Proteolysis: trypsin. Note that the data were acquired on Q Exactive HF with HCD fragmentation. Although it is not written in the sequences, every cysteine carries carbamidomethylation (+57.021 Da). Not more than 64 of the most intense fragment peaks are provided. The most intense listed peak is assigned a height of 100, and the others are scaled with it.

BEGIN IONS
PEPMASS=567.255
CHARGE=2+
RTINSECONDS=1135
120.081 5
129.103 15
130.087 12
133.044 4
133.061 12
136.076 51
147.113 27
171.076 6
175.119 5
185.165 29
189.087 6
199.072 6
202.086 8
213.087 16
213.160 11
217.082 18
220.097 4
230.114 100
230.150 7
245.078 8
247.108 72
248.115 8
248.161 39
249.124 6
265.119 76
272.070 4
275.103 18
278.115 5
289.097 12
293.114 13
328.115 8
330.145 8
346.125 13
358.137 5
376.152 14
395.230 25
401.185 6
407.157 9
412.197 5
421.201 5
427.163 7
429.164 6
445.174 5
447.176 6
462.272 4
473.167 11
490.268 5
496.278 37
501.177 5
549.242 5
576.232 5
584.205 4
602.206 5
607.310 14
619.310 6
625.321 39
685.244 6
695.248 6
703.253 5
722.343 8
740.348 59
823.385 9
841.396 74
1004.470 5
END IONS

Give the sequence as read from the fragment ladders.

From precursor m/z 567.255 and charge 2+, the neutral mass comes to 1132.495 Da.

y-ion series, C-terminus onward, starting at 19.018 (water plus a proton):
y1 147.113: +128.095 = K
y2 248.161: +101.048 = T
y3 395.230: +147.069 = F
y4 496.278: +101.048 = T
y5 625.321: +129.043 = E
y6 740.348: +115.027 = D
y7 841.396: +101.048 = T
From the last y ion to the whole peptide (MH+): 292.11 = possibly E + Y

Sequence with mass gaps: [292.11]TDETFTK.

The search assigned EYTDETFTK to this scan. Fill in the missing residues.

- EY: calculated 292.106, observed 292.11
The whole peptide comes to 1132.492 Da, against 1132.495 measured.

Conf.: confident
Annotated peaks:
120.081 imm. F
129.103 y1-H2O
130.087 y1-NH3
136.076 imm. Y
147.113 y1
189.087 int. TD-CO
199.072 int. TD-H2O
217.082 int. TD
230.150 y2-H2O
245.078 int. DE
248.161 y2
249.124 int. TF
265.119 a2
275.103 b2-H2O
293.114 b2
328.115 int. TDE-H2O
346.125 int. TDE
376.152 b3-H2O
395.230 y3
412.197 y7-H2O++
421.201 y7++
447.176 int. TDET
496.278 y4
607.310 y5-H2O
625.321 y5
722.343 y6-H2O
740.348 y6
823.385 y7-H2O
841.396 y7